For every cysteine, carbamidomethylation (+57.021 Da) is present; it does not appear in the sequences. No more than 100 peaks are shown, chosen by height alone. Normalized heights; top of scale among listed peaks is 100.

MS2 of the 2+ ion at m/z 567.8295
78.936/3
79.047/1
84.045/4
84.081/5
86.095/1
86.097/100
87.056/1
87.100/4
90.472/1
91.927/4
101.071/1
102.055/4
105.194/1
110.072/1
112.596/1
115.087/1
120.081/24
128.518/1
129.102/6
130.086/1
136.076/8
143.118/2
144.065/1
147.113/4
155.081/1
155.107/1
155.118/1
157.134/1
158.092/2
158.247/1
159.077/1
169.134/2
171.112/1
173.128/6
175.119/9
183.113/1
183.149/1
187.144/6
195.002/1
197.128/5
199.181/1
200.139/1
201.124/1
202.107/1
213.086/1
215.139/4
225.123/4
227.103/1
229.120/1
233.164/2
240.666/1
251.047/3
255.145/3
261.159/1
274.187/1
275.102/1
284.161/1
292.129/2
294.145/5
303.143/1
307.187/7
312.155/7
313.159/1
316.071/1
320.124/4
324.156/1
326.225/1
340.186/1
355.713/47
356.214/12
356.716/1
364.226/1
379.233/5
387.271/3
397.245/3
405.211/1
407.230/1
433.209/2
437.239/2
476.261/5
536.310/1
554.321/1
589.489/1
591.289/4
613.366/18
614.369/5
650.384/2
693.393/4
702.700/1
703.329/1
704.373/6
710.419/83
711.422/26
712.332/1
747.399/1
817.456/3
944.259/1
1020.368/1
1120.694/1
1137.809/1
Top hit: [Gln->pyro-Glu]-QLSLPPELVR
Assignment confidence: very strong, 98%
Formula: C52H87N13O15; Precursor error: -0.0 ppm; Cleavages seen: 7 of 9; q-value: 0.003; From protein: Anti-sigma regulatory factor (Ser/Thr protein kinase) (rsbW, B5Y6Z6); Location: 37-46; Protein's organism: Coprothermobacter proteolyticus; Measured neutral mass: 1133.644 Da; Order taken from the database: Q1-L2, P6-E7
Interpreted peaks:
84.045	a1
86.097	imm(L/I)
87.100	imm(L/I)+i
101.071	imm(Q)
102.055	imm(E)
158.092	y1-NH3
173.128	internal-LS-CO
175.119	y1
183.113	internal-LS-H2O
197.128	a2
201.124	internal-LS
225.123	b2
227.103	internal-PE
274.187	y2
284.161	a3
294.145	b3-H2O
307.187	y5^2
312.155	b3
313.159	b3+i
324.156	internal-PPE
340.186	internal-PEL
355.713	y6^2
356.214	y6^2+i
356.716	y6^2+2i
387.271	y3
407.230	b4-H2O
437.239	internal-LPPE
536.310	internal-PPELV
613.366	y5
614.369	y5+i
693.393	y6-NH3
710.419	y6
711.422	y6+i

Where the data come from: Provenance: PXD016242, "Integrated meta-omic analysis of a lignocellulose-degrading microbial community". Cleavage enzyme: trypsin. Acquisition: HCD on Q Exactive.